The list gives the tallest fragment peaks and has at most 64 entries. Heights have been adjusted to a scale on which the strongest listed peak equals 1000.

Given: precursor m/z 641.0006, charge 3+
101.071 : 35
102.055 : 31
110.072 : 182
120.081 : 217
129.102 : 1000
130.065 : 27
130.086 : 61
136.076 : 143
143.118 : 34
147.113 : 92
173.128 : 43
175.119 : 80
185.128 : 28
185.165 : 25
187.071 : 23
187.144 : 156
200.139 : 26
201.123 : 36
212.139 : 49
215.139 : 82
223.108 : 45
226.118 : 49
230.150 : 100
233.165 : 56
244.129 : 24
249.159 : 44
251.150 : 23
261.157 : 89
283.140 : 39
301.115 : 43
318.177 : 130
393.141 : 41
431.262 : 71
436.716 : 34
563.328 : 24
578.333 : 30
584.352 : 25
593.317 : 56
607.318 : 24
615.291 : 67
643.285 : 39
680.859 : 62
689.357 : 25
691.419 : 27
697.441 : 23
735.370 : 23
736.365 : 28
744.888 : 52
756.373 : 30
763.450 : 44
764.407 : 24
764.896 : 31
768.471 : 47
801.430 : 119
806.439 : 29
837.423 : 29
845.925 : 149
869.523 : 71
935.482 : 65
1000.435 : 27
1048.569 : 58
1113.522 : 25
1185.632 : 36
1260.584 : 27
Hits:
- TKYDNLHLEDLFIGNK isolated at M+1 (confidence 90%)
Intensity explained: 64%
Protein's organism: Homo sapiens
Neutral mass: 1919.980 Da (M+1 peak)
Residues the ladder does not order: T1-K2, Y3-L6
What each peak is:
101.071 : 35 ?
102.055 : 31 immonium E
110.072 : 182 immonium H
120.081 : 217 immonium F
129.102 : 1000 y1-18
130.065 : 27 ?
130.086 : 61 y1-17
136.076 : 143 immonium Y
143.118 : 34 ?
147.113 : 92 y1
173.128 : 43 ?
175.119 : 80 ?
185.128 : 28 ?
185.165 : 25 ?
187.071 : 23 ?
187.144 : 156 ?
200.139 : 26 ?
201.123 : 36 ?
212.139 : 49 b2-18
215.139 : 82 ?
223.108 : 45 ?
226.118 : 49 ?
230.150 : 100 b2
233.165 : 56 ?
244.129 : 24 y2-17
249.159 : 44 ?
251.150 : 23 internal LH
261.157 : 89 y2
283.140 : 39 ?
301.115 : 43 ?
318.177 : 130 y3
393.141 : 41 internal YDN
431.262 : 71 y4
436.716 : 34 b7(2+)
563.328 : 24 ?
578.333 : 30 y5
584.352 : 25 ?
593.317 : 56 y10(2+)
607.318 : 24 ?
615.291 : 67 b10(2+)
643.285 : 39 ?
680.859 : 62 ?
689.357 : 25 ?
691.419 : 27 y6
697.441 : 23 ?
735.370 : 23 b6
736.365 : 28 b12-18(2+)
744.888 : 52 ?
756.373 : 30 ?
763.450 : 44 ?
764.407 : 24 ?
764.896 : 31 ?
768.471 : 47 ?
801.430 : 119 ?
806.439 : 29 y7
837.423 : 29 y14-17(2+)
845.925 : 149 y14(2+)
869.523 : 71 ?
935.482 : 65 y8
1000.435 : 27 ?
1048.569 : 58 y9
1113.522 : 25 ?
1185.632 : 36 y10
1260.584 : 27 ?

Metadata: Species of origin: Homo sapiens. Proteolytic enzyme: trypsin. The peptide ions were fragmented by HCD.